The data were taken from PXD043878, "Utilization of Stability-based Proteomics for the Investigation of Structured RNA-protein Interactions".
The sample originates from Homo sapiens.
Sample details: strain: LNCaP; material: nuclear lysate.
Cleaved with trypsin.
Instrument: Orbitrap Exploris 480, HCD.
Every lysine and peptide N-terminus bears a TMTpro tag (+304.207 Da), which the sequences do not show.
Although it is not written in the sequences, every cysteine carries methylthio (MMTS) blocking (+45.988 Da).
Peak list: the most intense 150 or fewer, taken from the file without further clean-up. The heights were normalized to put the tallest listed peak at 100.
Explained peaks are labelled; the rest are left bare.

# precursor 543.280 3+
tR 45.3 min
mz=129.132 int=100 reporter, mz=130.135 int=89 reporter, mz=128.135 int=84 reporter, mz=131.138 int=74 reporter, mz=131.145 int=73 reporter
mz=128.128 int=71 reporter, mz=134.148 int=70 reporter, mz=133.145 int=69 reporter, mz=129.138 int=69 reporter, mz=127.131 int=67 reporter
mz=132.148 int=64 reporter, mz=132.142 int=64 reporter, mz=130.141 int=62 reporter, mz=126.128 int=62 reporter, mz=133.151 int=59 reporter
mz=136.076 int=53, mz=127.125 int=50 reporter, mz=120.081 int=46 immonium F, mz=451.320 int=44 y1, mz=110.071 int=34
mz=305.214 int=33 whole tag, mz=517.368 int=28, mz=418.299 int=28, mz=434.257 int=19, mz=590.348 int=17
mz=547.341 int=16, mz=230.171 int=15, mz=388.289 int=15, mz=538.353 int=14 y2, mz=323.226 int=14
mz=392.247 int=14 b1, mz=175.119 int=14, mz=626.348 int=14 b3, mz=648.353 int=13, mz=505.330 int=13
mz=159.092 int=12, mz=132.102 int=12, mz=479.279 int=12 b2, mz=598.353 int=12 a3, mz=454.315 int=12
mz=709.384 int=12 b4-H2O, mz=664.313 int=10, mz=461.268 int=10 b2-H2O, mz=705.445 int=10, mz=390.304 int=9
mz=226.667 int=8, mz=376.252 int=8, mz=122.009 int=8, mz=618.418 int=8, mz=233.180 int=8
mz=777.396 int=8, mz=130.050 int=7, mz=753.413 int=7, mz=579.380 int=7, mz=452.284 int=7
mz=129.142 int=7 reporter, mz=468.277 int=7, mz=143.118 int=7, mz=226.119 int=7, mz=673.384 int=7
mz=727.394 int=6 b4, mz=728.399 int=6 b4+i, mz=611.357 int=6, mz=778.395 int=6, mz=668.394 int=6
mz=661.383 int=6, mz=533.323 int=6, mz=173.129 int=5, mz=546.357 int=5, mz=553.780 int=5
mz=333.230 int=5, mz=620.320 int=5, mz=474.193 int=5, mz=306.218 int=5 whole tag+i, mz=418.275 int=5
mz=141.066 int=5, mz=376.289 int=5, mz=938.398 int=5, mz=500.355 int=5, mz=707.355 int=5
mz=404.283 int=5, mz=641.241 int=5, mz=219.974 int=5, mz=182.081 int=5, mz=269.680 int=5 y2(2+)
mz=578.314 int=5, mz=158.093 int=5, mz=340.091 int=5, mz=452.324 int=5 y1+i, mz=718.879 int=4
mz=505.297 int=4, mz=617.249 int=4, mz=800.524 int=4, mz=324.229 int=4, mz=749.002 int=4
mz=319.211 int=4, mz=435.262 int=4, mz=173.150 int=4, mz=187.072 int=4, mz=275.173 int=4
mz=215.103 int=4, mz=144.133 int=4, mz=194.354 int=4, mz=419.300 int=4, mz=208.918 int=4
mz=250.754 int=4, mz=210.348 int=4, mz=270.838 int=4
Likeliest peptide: SSFTVDCSK
ID confidence: 98%
Could also be: -
Modified residues: only the fixed ones
Calculated mass: 1626.8243 Da
Share of listed intensity explained: 68%
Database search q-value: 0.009
Species: Homo sapiens
Observed mass: 1626.818 Da